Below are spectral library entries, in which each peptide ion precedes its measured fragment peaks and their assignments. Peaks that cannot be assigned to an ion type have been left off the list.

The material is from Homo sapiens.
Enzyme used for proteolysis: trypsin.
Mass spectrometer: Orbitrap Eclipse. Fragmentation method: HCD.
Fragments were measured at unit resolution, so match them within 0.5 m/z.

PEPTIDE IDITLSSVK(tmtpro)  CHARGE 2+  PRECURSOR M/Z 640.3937
201.2 8 a(2)
229.2 20 b(2)
314.2 4 a(3)
342.3 13 b(3)
425.3 32 b(4)-H2O
426.2 2 b(4)-H2O+i
443.3 23 b(4)
444.3 2 b(4)+i
451.4 68 y(1)
452.3 5 y(1)+i
538.4 4 b(5)-H2O
550.5 28 y(2)
551.4 2 y(2)+i
556.5 2 b(5)
625.4 3 b(6)-H2O
637.6 48 y(3)
706.5 5 y(4)-H2O
724.6 100 y(4)
725.5 7 y(4)+i
829.5 2 b(8)
837.6 30 y(5)
838.7 4 y(5)+i
938.7 20 y(6)
939.7 2 y(6)+i
Reliability: confident, 99%

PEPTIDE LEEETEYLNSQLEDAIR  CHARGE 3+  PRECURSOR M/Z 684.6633
215.1 31 a(2)
243.2 61 b(2)
271.3 8 y(2)-NH3
341.3 9 y(3)-H2O
359.2 63 y(3)
360.3 21 y(3)+i
372.3 13 b(3)
474.3 43 y(4)
475.3 7 y(4)+i
483.3 10 b(4)-H2O
585.4 25 y(5)-H2O or b(5)-NH3
602.3 15 b(5)
603.3 100 y(5)
604.4 35 y(5)+i
713.4 21 b(6)-H2O
716.5 81 y(6)
717.5 41 y(6)+i
731.4 18 b(6)
732.3 8 b(6)+i
844.6 25 y(7)
845.6 13 y(7)+i
894.6 16 b(7)
931.6 33 y(8)
1027.7 7 y(9)-H2O
1045.6 36 y(9)
1046.7 20 y(9)+i
1158.7 15 y(10)
Reliability: confident, 99%

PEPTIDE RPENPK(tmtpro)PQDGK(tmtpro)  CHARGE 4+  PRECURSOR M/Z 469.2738
226.2 20 a(2) or y(1)^2
254.2 7 b(2)
376.3 12 y(4)^2
383.2 17 b(3)
384.3 4 b(3)+i
424.8 24 y(5)^2
451.4 16 y(1)
452.5 5 y(1)+i
497.4 100 b(4)
498.3 21 b(4)+i
508.4 34 y(2)
509.5 7 y(2)+i
513.9 82 b(6)^2
594.4 8 b(5)
595.4 4 b(5)+i
623.5 50 y(3)
624.5 9 y(3)+i
733.5 6 y(4)-H2O
734.6 12 y(4)-NH3
751.6 13 y(4)
848.6 46 y(5)
849.6 14 y(5)+i
Reliability: confident, 99%